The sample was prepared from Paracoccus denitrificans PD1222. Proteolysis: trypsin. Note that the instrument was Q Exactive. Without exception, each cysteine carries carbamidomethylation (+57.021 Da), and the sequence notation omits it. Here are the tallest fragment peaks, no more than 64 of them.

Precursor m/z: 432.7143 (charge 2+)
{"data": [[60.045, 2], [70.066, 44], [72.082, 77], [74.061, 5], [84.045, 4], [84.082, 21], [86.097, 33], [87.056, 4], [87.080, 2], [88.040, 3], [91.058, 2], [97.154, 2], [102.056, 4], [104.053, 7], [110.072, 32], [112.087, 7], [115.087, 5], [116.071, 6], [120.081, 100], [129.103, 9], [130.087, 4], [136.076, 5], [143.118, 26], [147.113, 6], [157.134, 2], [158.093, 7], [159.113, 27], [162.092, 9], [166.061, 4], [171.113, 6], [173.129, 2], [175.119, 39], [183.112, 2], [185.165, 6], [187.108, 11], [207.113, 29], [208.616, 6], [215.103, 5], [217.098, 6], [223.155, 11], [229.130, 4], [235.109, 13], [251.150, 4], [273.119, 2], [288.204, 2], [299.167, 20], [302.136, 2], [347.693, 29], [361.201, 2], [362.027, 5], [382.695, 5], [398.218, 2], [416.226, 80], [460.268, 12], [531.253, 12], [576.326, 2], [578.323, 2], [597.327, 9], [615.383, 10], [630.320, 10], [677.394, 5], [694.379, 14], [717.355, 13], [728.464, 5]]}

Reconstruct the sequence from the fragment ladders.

The precursor m/z of 432.7143 at charge 2+ translates to a neutral mass of 863.414 Da.

y ladder, read from the C-terminal end, beginning with water plus a proton (19.018):
y1 175.119: +156.101 = R
y ion 416.226: +241.107 = a gap of unknown composition
y ion 531.253: +115.027 = D
y ion 630.320: +99.067 = V
y ion 717.355: +87.035 = S
Whole peptide (MH+) minus the last y ion: 147.07 = F

Together the steps give FSVD[241.107 Da]R, with each open stretch written as its mass.

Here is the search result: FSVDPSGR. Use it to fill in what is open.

Gap 241.107 -> PSG (241.106)
The whole peptide comes to 863.414 Da, against 863.414 measured.

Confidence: confident
Annotation: y1 = 175.12, y4 = 416.23, y4²⁺ = 208.62, y5 = 531.25, y6 = 630.32, y7 = 717.36, b2 = 235.11, y1-NH3 = 158.09, y4-H2O = 398.22, b2-H2O = 217.10, a2 = 207.11, internal SV-CO = 159.11, internal SV = 187.11, internal VD = 215.10, internal SVD = 302.14, S immonium = 60.05, P immonium = 70.07, V immonium = 72.08, D immonium = 88.04, R-NH3 immonium = 112.09, F immonium = 120.08